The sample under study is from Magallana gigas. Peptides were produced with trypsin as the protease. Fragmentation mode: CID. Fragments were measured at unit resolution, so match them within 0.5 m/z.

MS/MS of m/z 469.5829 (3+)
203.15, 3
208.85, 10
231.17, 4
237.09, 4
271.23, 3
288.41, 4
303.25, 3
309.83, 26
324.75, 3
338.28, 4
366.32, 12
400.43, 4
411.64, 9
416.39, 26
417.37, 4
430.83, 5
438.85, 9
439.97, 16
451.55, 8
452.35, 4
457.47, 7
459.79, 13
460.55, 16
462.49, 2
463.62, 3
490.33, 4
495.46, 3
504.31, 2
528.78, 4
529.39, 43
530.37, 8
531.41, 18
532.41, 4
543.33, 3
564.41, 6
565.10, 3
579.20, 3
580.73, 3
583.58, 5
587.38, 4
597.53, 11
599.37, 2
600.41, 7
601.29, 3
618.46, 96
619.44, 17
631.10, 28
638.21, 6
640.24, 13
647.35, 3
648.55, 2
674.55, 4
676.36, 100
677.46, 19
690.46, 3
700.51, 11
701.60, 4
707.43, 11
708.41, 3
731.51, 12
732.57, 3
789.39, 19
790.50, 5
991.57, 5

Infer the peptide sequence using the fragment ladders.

For precursor m/z 469.5829 and charge 3+: neutral mass 1405.727 Da.

The y ions, taken from the C-terminus, build up from water plus a proton (19.018):
y2 303.25: +284.23 = a gap that fits F + H, or H + M(+15.99), or K/Q + R (order open)
y3 416.39: +113.14 = L/I
y4 531.41: +115.02 = D
y5 618.46: +87.05 = S
y6 731.51: +113.05 = L/I
Delta (MH+ - last y): 675.22 = residues left unassigned

b series read N-terminus first; origin at a proton (1.007):
b2 271.23: +270.22 = a gap that fits N + R (order open)
b4 529.39: +258.16 = possibly E + E
b5 676.36: +146.97 = F
b6 789.39: +113.03 = L/I
b8 991.57: +202.18 = a gap that fits A + M, or C + V, or D + S, or T + T (order open)
How far from the last b ion to MH+ minus water? 397.15 = residues left unassigned

The steps fix [270.22][258.16]FLSDL[284.23], where a mass stands for residues that they leave open. L = Leu or Ile.

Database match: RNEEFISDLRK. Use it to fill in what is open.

RN accounts for the 270.22 gap (calc. 270.144).
EE accounts for the 258.16 gap (calc. 258.085).
RK accounts for the 284.23 gap (calc. 284.196).
Calculated mass 1405.731 Da; observed 1405.727 Da.

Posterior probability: 99%
Ion assignments: 208.85 y_3^2, 271.23 b_2, 303.25 y_2, 309.83 y_5^2, 366.32 y_6^2, 416.39 y_3, 417.37 y_3 M+1, 438.85 b_7^2, 439.97 y_7^2, 504.31 y_8^2, 529.39 b_4, 530.37 b_4 M+1, 531.41 y_4, 532.41 y_4 M+1, 600.41 y_5-H2O, 601.29 y_5-H2O M+1, 618.46 y_5, 619.44 y_5 M+1, 631.10 b_10^2, 676.36 b_5, 677.46 b_5 M+1, 731.51 y_6, 732.57 y_6 M+1, 789.39 b_6, 790.50 b_6 M+1, 991.57 b_8